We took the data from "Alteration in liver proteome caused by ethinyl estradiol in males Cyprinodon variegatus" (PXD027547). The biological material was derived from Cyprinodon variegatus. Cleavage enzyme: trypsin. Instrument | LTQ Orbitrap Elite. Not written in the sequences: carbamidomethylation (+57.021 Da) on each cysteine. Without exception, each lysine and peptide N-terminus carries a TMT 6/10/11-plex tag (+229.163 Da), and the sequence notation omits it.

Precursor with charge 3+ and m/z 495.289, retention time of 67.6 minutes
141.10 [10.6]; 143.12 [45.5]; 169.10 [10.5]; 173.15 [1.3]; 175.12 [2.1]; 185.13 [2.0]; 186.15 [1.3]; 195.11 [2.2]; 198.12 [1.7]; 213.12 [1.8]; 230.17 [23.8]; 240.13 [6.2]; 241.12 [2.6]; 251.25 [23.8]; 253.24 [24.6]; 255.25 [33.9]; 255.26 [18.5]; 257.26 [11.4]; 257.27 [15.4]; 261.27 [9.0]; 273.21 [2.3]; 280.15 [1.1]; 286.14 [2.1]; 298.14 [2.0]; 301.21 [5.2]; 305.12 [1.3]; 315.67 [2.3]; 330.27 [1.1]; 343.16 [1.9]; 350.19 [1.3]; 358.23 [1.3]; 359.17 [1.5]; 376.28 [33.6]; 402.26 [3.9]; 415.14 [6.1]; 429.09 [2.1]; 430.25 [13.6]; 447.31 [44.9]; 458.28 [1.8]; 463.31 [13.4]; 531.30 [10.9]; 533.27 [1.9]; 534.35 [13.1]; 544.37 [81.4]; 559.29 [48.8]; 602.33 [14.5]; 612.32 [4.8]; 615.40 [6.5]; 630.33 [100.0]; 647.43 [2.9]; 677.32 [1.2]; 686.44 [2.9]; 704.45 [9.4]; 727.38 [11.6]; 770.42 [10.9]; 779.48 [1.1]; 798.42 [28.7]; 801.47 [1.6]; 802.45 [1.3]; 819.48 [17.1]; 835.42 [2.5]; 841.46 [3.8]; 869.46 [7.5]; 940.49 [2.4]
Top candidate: AEEAPAAAPAK
Assignment confidence: confident
Intensity explained: 63% | Cleavages seen: 10 of 10 | Protein: H15 domain-containing protein (A0A3Q2DNP9) | Location: 2-12 | Organism: Cyprinodon variegatus
Interpreted peaks: {"internal AP-CO": 141.10, "internal AP": 169.10, "tag ion": 230.17, "internal APA": 240.13, "a1": 273.21, "internal EAP": 298.14, "b1": 301.21, "y1": 376.28, "a2": 402.26, "b2": 430.25, "y2": 447.31, "a3": 531.30, "y3": 544.37, "b3": 559.29, "a4": 602.33, "b4-H2O": 612.32, "y4": 615.40, "b4": 630.33, "y5": 686.44, "b5": 727.38, "a6": 770.42, "b6": 798.42, "a7": 841.46, "b7": 869.46, "b8": 940.49}